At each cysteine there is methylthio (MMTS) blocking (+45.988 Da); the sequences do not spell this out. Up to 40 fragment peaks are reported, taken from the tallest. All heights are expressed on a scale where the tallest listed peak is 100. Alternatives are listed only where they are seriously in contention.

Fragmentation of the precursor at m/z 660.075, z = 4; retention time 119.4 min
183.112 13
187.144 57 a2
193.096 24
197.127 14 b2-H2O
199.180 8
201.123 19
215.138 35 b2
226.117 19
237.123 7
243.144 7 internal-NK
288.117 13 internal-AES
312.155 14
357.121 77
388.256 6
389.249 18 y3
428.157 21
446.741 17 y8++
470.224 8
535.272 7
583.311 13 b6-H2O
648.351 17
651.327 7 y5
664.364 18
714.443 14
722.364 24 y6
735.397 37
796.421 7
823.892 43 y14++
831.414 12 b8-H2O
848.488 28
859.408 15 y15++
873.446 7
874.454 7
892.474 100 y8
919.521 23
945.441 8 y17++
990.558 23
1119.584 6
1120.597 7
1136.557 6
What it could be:
1) ITAESVFTAAPYNHENGIACINKK (prob. 0.90)
Calculated monoisotopic mass: 2636.2727 Da
Cleavages seen: 8 of 23
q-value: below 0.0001
From protein: Clathrin heavy chain (CHC1, P22137)
Residues: 304-327
Species: Saccharomyces cerevisiae
Observed mass: 2636.271 Da
Residues the ladder does not order: I1-T2, A3-F7, T8-A9, P11-N16, G17-I18, C20-I21, N22-K24

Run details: The sample material stems from Saccharomyces cerevisiae. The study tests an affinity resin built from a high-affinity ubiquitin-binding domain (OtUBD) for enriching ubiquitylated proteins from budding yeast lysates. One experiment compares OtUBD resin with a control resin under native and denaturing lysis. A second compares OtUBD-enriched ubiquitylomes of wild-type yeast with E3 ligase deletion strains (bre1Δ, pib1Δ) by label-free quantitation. Enzyme: trypsin. Instrument used: Q Exactive.